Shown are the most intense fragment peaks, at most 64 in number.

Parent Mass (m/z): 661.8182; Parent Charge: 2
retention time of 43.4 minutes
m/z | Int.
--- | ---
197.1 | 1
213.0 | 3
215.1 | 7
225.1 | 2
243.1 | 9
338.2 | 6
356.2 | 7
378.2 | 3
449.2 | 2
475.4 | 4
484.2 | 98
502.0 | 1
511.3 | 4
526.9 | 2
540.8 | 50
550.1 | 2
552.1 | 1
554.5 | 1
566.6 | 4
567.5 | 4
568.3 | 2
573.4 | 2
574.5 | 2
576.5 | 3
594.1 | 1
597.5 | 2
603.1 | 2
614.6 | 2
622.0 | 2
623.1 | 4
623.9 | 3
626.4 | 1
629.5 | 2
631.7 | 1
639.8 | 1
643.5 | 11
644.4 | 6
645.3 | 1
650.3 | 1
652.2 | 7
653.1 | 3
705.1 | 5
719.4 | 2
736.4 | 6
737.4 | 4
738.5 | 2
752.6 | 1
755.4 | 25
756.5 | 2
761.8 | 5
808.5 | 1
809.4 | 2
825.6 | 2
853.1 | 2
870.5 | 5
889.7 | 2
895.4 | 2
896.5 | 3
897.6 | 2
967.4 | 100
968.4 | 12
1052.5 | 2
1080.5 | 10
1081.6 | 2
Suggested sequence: EILPDPM(ox)YNSK
Assignment confidence: 0.99
Mods: oxidation on M7
Precursor mass error: -0.4 ppm
Backbone bonds with an ion: 5 of 10
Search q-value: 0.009
Measured neutral mass: 1321.622 Da
Order taken from the database: E1-I2, P6-M7, Y8-K11
Interpreted peaks:
511.3	y4+
755.4	y6+
378.2	y6++
870.5	y7+
967.4	y8+
484.2	y8++
1080.5	y9+
540.8	y9++
243.1	b2+
356.2	b3+
338.2	b3-H2O+
215.1	a2+
756.5	y6+ M+1
968.4	y8+ M+1
1081.6	y9+ M+1

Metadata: The sample was digested using trypsin. Spectra were recorded on LTQ Orbitrap Velos using CID fragmentation. Low-resolution MS/MS; allow 0.5 m/z on fragment masses.